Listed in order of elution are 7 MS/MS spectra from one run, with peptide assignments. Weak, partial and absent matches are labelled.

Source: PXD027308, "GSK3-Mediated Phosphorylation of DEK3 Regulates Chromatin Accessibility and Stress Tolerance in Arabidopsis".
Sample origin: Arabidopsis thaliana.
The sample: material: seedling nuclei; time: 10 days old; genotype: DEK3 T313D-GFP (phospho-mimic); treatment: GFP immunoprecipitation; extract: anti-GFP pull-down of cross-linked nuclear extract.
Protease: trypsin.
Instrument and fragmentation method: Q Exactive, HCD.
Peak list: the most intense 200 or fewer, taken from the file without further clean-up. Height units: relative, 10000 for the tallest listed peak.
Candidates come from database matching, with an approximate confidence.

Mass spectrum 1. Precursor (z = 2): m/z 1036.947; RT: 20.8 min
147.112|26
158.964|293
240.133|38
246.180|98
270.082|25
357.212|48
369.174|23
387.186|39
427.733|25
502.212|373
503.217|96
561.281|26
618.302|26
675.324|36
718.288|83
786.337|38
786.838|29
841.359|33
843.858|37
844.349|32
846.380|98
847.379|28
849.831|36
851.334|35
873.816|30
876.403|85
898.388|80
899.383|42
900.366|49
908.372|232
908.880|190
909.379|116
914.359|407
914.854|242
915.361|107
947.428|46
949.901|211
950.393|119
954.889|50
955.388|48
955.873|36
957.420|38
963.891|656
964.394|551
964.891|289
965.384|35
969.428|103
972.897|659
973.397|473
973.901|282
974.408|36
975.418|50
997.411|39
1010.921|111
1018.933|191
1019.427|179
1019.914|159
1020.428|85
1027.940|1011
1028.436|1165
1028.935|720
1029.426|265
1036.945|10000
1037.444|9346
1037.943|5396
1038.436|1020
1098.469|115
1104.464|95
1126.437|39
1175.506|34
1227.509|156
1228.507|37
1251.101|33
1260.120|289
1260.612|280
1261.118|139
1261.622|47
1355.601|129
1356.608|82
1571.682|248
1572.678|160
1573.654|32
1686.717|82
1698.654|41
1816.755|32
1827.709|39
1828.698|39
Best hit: unidentified

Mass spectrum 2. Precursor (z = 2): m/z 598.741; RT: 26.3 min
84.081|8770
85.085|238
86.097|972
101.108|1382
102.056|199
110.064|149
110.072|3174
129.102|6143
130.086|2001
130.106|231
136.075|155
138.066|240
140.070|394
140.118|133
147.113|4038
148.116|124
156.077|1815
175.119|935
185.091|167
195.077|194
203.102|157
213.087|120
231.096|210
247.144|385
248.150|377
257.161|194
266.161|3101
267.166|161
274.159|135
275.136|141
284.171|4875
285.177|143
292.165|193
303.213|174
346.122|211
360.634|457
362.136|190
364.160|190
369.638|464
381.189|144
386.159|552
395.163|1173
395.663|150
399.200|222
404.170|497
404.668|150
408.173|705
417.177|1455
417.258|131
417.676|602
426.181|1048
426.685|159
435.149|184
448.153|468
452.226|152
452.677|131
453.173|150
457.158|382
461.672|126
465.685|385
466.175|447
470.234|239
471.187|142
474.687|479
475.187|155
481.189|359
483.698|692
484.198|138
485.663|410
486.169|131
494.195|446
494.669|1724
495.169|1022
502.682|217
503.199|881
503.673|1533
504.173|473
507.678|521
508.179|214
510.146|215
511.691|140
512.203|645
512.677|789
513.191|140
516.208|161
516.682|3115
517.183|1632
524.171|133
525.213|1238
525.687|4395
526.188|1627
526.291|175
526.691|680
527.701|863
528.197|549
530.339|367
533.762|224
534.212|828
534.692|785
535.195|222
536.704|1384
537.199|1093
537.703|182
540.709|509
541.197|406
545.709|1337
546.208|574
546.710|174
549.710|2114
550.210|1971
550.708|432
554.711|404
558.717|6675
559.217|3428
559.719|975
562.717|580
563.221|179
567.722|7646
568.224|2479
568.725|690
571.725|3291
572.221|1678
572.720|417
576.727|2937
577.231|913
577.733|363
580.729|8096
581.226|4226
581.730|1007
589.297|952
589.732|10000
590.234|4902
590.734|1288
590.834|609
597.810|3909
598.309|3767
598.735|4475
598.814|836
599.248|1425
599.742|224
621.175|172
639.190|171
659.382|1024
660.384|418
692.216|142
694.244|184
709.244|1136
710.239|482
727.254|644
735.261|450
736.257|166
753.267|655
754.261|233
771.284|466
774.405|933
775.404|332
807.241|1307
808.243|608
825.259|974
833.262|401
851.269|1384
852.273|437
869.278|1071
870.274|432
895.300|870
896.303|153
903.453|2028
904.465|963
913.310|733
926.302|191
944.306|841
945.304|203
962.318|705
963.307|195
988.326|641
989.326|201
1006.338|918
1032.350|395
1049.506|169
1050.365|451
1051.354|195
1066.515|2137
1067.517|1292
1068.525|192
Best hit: ETDITEADHK with a calcium ion in place of two protons (+37.947 Da) (unlocalised)
Assignment confidence: highly likely, 90%
Not ruled out: none
Ion assignments: imm. K-NH3 = 84.081, imm. K-NH3 13C = 85.085, imm. L/I = 86.097, imm. K = 101.108, a1 = 102.056, imm. H = 110.072, y1-H2O = 129.102, y1-NH3 = 130.086, y1-H2O 13C = 130.106, y1 = 147.113, y1 13C = 148.116, a2 = 203.102, b2-H2O = 213.087, b2 = 231.096, y2-H2O = 266.161, y2-H2O 13C = 267.166, y2 = 284.171, y2 13C = 285.177, b3 = 346.122, y6-H2O++ = 360.634, y6++ = 369.638, y3-H2O = 381.189, y3 = 399.200, y7-H2O++ = 417.177, y7-H2O++ 13C = 417.676, y7++ = 426.181, y7++ 13C = 426.685, y4-H2O = 452.226, y4 = 470.234, y8-H2O++ = 474.687, y8-H2O++ 13C = 475.187, y8++ = 483.698, y8++ 13C = 484.198, b9-H2O++ = 516.682, b9-H2O++ 13C = 517.183, y9-H2O++ = 525.213, b9++ = 525.687, b9++ 13C = 526.188, b9++ 13C2 = 526.691, y9++ = 534.212, parent-H2O++ = 589.732, parent-H2O++ 13C = 590.234, parent-H2O++ 13C2 = 590.734, parent++ = 598.735, b6-H2O = 709.244, b6 = 727.254, b8-H2O = 895.300, b8-H2O 13C = 896.303, b8 = 913.310, b9-H2O = 1032.350, b9 = 1050.365

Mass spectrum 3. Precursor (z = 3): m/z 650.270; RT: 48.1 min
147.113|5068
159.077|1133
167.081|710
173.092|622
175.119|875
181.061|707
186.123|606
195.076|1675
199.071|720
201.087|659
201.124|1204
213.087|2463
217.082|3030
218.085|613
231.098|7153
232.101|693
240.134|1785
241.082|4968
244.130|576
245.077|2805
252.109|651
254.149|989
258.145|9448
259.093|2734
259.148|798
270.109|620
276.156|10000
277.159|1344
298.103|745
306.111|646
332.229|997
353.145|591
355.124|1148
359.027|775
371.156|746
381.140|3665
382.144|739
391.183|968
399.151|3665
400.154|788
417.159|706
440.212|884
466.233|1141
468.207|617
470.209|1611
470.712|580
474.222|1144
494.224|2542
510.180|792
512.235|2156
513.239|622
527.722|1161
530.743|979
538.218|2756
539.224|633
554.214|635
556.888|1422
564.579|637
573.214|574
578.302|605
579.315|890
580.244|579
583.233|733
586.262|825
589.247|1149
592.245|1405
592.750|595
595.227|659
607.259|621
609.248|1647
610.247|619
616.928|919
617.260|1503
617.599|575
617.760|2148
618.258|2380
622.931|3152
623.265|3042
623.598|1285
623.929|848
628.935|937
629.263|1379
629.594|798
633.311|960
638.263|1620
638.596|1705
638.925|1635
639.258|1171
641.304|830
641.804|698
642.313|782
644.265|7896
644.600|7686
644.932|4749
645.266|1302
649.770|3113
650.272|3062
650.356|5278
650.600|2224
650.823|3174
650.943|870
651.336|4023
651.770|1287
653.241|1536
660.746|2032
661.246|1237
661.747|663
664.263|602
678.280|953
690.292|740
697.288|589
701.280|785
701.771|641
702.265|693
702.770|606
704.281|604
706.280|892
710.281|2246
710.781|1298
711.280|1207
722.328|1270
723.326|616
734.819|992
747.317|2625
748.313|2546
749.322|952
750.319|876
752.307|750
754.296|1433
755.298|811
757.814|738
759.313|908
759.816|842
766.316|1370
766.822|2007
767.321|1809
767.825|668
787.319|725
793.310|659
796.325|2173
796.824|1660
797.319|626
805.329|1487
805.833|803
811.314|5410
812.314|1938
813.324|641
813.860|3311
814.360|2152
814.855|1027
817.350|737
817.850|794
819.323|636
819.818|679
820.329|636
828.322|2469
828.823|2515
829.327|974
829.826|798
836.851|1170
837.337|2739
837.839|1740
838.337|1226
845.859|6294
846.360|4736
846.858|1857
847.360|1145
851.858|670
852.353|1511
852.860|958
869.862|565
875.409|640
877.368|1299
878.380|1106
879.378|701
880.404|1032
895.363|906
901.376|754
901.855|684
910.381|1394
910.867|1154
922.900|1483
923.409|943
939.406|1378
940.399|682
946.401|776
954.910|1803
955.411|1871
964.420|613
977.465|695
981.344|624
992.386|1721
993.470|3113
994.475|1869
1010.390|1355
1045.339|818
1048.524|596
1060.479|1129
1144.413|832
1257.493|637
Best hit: EEGTLVDEDKGTDM[+15.9949]DEK plus a sodium ion in place of a proton (+21.982 Da), site not determined
Assignment confidence: highly likely, 90%
Not ruled out: none
Ion assignments: y1 = 147.113, internal-GT = 159.077, internal-KG = 186.123, internal-TD-H2O = 199.071, internal-TD = 217.082, internal-TD 13C = 218.085, a2 = 231.098, a2 13C = 232.101, b2-H2O = 241.082, internal-DK = 244.130, internal-ED = 245.077, y2-H2O = 258.145, b2 = 259.093, y2-H2O 13C = 259.148, y2 = 276.156, y2 13C = 277.159, b3-H2O = 298.103, y3 = 391.183, b4-H2O = 399.151, b4-H2O 13C = 400.154, b4 = 417.159, y8++ = 470.209, y8++ 13C = 470.712, y4-CH4SO = 474.222, internal-D[+21.9819]EDK = 510.180, b5-H2O = 512.235, b5-H2O 13C = 513.239, y9++ = 527.722, y4 = 538.218, y4 13C = 539.224, y10-H2O++ = 583.233, b11-H2O++ = 589.247, y10++ = 592.245, y10++ 13C = 592.750, y16+++ = 607.259, parent-CH4SO+++ = 628.935, parent-H2O+++ = 644.265, parent-H2O+++ 13C = 644.600, parent-H2O+++ 13C2 = 644.932, parent-H2O+++ 13C3 = 645.266, parent+++ = 650.272, y5 = 653.241, y11++ = 660.746, y11++ 13C = 661.246, y11++ 13C2 = 661.747, y12-CH4SO++ = 678.280, y6-CH4SO = 690.292, b13-H2O++ = 697.288, y12-H2O++ = 701.280, y12-NH3++ = 701.771, y12++ = 710.281, y12++ 13C = 710.781, y12++ 13C2 = 711.280, y7-CH4SO = 747.317, y7-CH4SO 13C = 748.313, y7-CH4SO 13C2 = 749.322, y7-CH4SO 13C3 = 750.319, y6 = 754.296, y6 13C = 755.298, y13-H2O++ = 757.814, b7 = 766.316, y13++ = 766.822, y13++ 13C = 767.321, y13++ 13C2 = 767.825, y7-H2O = 793.310, y7 = 811.314, y7 13C = 812.314, y7 13C2 = 813.324, y15-CH4SO++ = 813.860, y15-CH4SO++ 13C = 814.360, y15-CH4SO++ 13C2 = 814.855, y14++ = 817.350, y14++ 13C = 817.850, b15-H2O++ = 828.322, b15-H2O++ 13C = 828.823, b15-H2O++ 13C2 = 829.327, b15-H2O++ 13C3 = 829.826, y15-H2O++ = 836.851, b15++ = 837.337, b15++ 13C = 837.839, b15++ 13C2 = 838.337, y15++ = 845.859, y15++ 13C = 846.360, y15++ 13C2 = 846.858, y15++ 13C3 = 847.360, y8-CH4SO = 875.409, b8-H2O = 877.368, y16-CH4SO++ = 878.380, b8 = 895.363, y16-H2O++ = 901.376, b16++ = 901.855, y16++ = 910.381, y8 = 939.406, b9-H2O = 992.386, b9 = 1010.390

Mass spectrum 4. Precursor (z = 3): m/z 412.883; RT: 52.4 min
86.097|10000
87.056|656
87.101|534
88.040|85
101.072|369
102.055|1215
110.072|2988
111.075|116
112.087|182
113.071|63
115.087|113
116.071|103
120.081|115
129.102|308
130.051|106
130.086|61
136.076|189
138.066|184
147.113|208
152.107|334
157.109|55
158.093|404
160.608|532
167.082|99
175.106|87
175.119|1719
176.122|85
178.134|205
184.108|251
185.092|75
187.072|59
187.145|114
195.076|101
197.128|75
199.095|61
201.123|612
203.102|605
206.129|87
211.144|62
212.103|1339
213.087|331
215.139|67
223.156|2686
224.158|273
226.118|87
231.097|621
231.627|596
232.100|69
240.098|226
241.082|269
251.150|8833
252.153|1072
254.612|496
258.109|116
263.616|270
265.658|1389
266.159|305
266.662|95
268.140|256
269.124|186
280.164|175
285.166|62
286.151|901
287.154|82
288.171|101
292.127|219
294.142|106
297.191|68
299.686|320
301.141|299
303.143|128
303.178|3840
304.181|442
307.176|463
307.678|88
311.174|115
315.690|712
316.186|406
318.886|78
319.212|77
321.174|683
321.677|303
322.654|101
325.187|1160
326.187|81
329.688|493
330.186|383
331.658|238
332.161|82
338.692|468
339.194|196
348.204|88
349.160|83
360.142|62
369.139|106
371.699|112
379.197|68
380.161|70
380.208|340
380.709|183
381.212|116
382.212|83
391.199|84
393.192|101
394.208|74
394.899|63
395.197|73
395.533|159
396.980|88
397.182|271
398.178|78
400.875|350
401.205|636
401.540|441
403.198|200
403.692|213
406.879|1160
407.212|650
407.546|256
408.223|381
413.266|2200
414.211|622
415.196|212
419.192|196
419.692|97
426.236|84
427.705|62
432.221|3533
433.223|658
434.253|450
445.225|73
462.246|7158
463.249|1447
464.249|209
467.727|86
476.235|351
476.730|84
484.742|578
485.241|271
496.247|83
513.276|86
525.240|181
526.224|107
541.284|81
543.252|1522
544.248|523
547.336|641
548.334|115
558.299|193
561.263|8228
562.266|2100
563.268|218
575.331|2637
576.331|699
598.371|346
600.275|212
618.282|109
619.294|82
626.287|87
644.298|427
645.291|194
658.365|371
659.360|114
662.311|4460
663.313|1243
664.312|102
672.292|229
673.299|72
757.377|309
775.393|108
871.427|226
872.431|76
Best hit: HLPNLTEEQR
Assignment confidence: almost certain, 99%
Not ruled out: none
Modifications: none | Matched intensity: 80% | Bond coverage: 8 of 9 | Termini: one end was not made by the enzyme | Order taken from the database: H1-L2
Ion assignments: imm. L/I = 86.097, imm. N = 87.056, imm. L/I 13C = 87.101, imm. Q = 101.072, imm. E = 102.055, imm. H = 110.072, imm. H 13C = 111.075, imm. R-NH3 = 112.087, y1-H2O = 157.109, y1-NH3 = 158.093, y1 = 175.119, y1 13C = 176.122, internal-PN-CO = 184.108, internal-LT-CO = 187.145, internal-LT-H2O = 197.128, internal-TE-CO = 203.102, internal-LP = 211.144, internal-PN = 212.103, internal-TE-H2O = 213.087, internal-LT = 215.139, a2 = 223.156, a2 13C = 224.158, internal-TE = 231.097, b4++ = 231.627, internal-TE 13C = 232.100, internal-EQ-H2O = 240.098, b2 = 251.150, b2 13C = 252.153, internal-EQ = 258.109, y2-H2O = 285.166, y2-NH3 = 286.151, y2-NH3 13C = 287.154, b5++ = 288.171, y2 = 303.178, y2 13C = 304.181, y5-H2O++ = 322.654, internal-LPN = 325.187, b6-H2O++ = 329.688, b6-H2O++ 13C = 330.186, y5++ = 331.658, y5++ 13C = 332.161, b6++ = 338.692, b6++ 13C = 339.194, b3 = 348.204, internal-TEE = 360.142, y6-H2O++ = 379.197, b7-H2O++ = 394.208, parent-H2O+++ = 406.879, parent-H2O+++ 13C = 407.212, parent-H2O+++ 13C2 = 407.546, y3-H2O = 414.211, y3-NH3 = 415.196, internal-PNLT = 426.236, y3 = 432.221, y3 13C = 433.223, a4 = 434.253, y7++ = 445.225, b4 = 462.246, b4 13C = 463.249, b4 13C2 = 464.249, y8-H2O++ = 484.742, y8-H2O++ 13C = 485.241, y9-H2O++ = 541.284, y4-H2O = 543.252, a5 = 547.336, a5 13C = 548.334, b5-NH3 = 558.299, y4 = 561.263, y4 13C = 562.266, y4 13C2 = 563.268, b5 = 575.331, b5 13C = 576.331, y5-H2O = 644.298, b6-H2O = 658.365, y5 = 662.311, y5 13C = 663.313, y5 13C2 = 664.312, y6-H2O = 757.377, y6 = 775.393, y7-H2O = 871.427, y7-H2O 13C = 872.431

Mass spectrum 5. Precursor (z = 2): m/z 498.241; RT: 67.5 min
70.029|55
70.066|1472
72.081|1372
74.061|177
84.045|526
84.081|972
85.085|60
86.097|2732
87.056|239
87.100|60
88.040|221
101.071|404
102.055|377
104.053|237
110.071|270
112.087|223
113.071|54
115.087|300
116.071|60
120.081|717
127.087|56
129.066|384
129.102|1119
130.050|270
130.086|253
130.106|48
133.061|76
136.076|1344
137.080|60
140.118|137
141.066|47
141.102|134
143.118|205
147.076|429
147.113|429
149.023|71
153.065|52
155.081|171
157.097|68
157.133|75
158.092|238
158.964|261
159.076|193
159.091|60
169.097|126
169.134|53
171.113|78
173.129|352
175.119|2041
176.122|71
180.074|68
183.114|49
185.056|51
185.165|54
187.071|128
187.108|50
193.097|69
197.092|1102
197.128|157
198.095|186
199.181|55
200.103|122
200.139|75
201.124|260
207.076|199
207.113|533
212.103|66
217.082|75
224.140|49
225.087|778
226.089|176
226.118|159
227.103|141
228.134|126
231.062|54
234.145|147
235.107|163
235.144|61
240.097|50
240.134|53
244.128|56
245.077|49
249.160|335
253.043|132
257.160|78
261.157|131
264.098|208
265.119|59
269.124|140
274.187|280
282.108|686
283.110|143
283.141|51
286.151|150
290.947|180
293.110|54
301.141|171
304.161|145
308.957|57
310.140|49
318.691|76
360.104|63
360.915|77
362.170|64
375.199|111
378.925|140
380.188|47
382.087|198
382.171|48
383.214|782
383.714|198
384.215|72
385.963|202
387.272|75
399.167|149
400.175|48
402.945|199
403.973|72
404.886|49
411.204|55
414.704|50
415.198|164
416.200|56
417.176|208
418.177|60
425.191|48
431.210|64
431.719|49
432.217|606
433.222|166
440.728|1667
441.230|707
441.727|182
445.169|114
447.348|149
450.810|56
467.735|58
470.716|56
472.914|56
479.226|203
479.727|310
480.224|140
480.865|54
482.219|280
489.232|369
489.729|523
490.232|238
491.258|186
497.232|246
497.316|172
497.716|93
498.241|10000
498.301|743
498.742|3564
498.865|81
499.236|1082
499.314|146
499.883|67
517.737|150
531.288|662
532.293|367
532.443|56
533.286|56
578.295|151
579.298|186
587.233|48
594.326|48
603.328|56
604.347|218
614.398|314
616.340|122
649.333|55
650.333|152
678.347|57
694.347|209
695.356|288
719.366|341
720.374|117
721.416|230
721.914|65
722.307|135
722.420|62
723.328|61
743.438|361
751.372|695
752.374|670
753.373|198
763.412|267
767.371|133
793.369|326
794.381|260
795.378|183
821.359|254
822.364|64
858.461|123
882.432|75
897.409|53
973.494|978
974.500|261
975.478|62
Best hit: DDEVQIVR with a sodium ion in place of a proton (+21.982 Da) (unlocalised)
Assignment confidence: less likely, 25%
Not ruled out: other - more likely than not, 75%
Ion assignments: imm. V = 72.081, imm. E-H2O = 84.045, imm. L/I = 86.097, imm. L/I 13C = 87.100, imm. D = 88.040, imm. Q = 101.071, imm. E = 102.055, imm. R-NH3 = 112.087, y1-NH3 = 158.092, y1 = 175.119, y1 13C = 176.122, b2 = 253.043, y2-NH3 = 257.160, y2 = 274.187, b3 = 382.087, y3 = 387.272, parent-H2O++ = 489.232, parent-NH3++ = 489.729, parent-NH3++ 13C = 490.232, y4-H2O = 497.316, parent++ = 498.241, parent++ 13C = 498.742, y5 = 614.398, b6 = 722.307, y6 = 743.438, a7 = 793.369, b7 = 821.359, b7 13C = 822.364, y7 = 858.461

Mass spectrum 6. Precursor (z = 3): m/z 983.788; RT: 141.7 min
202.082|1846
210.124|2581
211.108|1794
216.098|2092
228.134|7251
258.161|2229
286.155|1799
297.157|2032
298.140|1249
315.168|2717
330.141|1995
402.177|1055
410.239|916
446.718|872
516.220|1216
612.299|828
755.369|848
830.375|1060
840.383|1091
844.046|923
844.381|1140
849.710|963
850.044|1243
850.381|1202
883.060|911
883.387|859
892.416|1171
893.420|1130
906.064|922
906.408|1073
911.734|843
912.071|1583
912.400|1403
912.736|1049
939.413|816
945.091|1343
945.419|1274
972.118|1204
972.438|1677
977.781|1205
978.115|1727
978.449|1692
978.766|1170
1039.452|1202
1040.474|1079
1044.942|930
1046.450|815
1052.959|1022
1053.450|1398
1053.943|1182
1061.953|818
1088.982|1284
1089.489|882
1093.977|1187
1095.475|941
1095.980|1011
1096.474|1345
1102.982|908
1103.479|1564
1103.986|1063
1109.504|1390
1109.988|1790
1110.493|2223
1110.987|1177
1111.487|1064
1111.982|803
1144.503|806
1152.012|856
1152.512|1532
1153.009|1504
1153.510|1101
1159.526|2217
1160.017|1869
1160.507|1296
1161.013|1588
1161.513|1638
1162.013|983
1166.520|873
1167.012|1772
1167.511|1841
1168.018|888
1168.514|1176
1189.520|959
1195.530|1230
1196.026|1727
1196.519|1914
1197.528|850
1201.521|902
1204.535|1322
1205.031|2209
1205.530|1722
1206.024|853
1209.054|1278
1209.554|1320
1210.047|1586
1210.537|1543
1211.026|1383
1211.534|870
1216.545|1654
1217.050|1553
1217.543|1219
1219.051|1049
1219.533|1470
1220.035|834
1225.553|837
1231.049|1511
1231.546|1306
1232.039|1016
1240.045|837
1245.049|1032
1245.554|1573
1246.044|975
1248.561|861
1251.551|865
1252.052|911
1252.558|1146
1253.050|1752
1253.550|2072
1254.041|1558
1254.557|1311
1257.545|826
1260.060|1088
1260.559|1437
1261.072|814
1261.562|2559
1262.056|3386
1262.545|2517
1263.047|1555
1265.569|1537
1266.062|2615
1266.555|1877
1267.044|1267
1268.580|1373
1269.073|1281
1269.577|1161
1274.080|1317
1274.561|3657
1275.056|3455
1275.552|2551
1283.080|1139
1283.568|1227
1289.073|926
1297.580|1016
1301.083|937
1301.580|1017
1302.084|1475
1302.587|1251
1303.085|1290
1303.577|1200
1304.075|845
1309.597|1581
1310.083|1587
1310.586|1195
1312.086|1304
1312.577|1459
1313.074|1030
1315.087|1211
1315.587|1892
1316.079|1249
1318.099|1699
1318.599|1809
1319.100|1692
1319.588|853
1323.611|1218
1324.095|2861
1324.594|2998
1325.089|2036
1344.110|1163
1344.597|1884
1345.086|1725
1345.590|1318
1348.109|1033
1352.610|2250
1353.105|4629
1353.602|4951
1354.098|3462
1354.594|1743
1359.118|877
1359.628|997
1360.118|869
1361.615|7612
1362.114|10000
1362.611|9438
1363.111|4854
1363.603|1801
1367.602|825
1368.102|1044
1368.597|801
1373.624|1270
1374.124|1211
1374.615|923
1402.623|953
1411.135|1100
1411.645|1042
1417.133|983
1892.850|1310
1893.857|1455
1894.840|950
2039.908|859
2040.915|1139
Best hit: LNVTK[+162.0528]GM[+15.9949]YYSLTFSAARTC[+45.9877]AQDER
Assignment confidence: less likely, 30%
Not ruled out: other - more likely than not, 70%
Ion assignments: b2-H2O = 210.124, b2-NH3 = 211.108, b2 = 228.134, y2-H2O = 286.155, internal-NVT-H2O = 297.157, internal-NVT = 315.168, b4-H2O = 410.239, b13-NH3++ = 840.383, b14++ = 892.416, parent-H2O+++ = 977.781, parent-H2O+++ 13C = 978.115, parent-H2O+++ 13C2 = 978.449, y9 = 1095.475, y10 = 1166.520, b9 = 1248.561, y20++ = 1261.562, y20++ 13C = 1262.056, b21++ = 1266.062, b21++ 13C = 1266.555, y21++ = 1312.086, b22-NH3++ = 1315.087, b22-NH3++ 13C = 1315.587, b22-NH3++ 13C2 = 1316.079, b22++ = 1323.611, y22-H2O++ = 1352.610, y22-NH3++ = 1353.105, y22-NH3++ 13C = 1353.602, y22-NH3++ 13C2 = 1354.098, y22-NH3++ 13C3 = 1354.594, y22++ = 1361.615, y22++ 13C = 1362.114, y22++ 13C2 = 1362.611, y22++ 13C3 = 1363.111

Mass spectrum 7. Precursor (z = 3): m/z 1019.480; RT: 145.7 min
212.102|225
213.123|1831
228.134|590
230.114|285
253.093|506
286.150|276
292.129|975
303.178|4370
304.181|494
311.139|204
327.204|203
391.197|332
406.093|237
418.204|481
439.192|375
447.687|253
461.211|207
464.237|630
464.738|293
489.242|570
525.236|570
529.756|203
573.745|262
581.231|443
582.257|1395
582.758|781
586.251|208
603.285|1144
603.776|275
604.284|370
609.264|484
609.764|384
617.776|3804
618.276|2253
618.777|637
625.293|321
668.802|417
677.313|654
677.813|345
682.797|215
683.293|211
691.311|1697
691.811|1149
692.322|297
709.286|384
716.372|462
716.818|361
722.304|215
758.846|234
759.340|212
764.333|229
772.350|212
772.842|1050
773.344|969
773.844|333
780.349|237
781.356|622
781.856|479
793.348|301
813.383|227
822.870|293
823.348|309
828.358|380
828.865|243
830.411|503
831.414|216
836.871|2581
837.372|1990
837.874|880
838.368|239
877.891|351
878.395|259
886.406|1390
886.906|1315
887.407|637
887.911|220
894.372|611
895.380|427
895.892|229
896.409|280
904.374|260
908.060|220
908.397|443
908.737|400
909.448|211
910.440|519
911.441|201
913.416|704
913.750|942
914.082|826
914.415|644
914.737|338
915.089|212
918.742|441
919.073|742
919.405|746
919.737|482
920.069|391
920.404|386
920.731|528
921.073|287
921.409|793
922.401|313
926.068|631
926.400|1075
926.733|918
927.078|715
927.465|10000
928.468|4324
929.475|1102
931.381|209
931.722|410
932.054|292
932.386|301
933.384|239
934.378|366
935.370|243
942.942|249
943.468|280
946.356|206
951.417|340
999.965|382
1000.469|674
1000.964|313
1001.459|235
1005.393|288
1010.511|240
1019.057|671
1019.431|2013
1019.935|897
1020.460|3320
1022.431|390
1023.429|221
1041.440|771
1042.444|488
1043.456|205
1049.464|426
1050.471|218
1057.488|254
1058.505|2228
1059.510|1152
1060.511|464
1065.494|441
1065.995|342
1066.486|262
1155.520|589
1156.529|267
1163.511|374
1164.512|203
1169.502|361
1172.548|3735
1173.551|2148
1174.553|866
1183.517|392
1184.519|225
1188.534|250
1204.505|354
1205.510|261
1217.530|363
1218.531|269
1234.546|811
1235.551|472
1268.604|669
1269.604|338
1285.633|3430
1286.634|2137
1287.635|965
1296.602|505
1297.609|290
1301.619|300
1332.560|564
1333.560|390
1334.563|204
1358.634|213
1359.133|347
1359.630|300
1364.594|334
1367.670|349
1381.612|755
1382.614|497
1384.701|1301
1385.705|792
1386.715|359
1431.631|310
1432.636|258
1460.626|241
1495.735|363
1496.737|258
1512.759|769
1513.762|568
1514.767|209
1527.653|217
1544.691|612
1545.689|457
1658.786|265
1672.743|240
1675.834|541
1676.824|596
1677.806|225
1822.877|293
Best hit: no peptide assigned